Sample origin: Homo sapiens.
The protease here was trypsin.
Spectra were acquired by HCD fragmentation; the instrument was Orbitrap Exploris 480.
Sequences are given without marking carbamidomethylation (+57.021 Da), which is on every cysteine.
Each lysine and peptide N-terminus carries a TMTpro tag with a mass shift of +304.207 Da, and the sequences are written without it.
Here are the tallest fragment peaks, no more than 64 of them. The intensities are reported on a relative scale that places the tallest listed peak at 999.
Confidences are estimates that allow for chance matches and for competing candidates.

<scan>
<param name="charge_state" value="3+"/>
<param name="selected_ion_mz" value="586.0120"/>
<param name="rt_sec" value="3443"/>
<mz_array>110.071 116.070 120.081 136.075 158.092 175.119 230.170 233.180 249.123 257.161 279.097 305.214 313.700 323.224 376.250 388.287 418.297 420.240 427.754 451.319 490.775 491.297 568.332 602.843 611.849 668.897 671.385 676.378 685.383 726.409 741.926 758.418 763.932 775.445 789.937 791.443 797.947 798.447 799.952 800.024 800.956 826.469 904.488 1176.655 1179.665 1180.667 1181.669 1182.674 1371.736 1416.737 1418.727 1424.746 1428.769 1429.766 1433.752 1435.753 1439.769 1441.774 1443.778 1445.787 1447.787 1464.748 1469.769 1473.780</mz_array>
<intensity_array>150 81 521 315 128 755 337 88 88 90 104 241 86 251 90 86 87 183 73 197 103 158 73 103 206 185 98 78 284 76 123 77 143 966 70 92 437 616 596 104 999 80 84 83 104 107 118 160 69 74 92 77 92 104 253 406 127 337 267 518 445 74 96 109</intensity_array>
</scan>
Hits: {"DKEPGSFIVR": "99%"}
PTMs: only the fixed ones
Chemical formula: C67[13C]14H132N16[15N]4O22
Theoretical neutral mass: 1755.0176 Da
Backbone bonds with an ion: 8 of 9
Observed mass: 1755.014 Da
Ion assignments: 175.119 is y1 | 775.445 is y7 | 904.488 is y8 | 668.897 is y9++ | 420.240 is b1 | 491.297 is b3++ | 568.332 is b5++ | 611.849 is b6++ | 685.383 is b7++ | 741.926 is b8++ | 158.092 is y1-NH3 | 257.161 is y2-NH3 | 758.418 is y7-NH3 | 602.843 is b6-H2O++ | 676.378 is b7-H2O++ | 120.081 is immonium F | 305.214 is whole tag